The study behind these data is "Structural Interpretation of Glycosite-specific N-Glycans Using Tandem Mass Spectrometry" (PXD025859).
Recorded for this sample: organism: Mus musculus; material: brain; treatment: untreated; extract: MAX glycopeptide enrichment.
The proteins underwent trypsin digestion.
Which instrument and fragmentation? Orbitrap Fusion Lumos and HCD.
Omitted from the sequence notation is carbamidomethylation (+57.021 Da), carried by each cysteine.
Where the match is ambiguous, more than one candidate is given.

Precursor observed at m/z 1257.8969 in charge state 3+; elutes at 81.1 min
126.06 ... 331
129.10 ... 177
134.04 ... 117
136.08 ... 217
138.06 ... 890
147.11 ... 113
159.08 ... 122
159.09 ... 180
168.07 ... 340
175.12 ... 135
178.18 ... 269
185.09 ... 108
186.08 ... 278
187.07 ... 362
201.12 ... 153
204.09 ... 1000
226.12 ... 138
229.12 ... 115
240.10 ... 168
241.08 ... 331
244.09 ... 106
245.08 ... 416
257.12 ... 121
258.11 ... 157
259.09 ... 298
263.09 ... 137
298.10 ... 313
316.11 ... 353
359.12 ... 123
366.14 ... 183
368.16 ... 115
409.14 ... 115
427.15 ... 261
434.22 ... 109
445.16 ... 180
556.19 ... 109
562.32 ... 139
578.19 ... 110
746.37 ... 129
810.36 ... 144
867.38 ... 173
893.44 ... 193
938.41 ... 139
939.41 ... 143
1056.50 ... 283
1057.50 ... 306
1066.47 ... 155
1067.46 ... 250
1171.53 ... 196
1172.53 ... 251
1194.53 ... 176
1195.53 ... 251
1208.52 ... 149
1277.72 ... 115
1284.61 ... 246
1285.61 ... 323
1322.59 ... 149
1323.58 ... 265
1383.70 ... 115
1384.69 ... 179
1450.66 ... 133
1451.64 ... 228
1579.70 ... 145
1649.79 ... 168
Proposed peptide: AACEQLHQ(+0.98)QQQQQQEETTAATLLLQGEEEGEED via the M+1 peak 75%
Precursor neutral mass: 3770.669 Da (M+1 peak)
Peaks accounted for: 245.08 = y(2)-H2O, 1323.58 = b(11), 1195.53 = b(10), 1067.46 = b(9), 1451.64 = b(12), 1579.70 = b(13), 810.36 = b(7), 939.41 = b(8), 263.09 = y(2), 134.04 = y(1), 578.19 = y(5)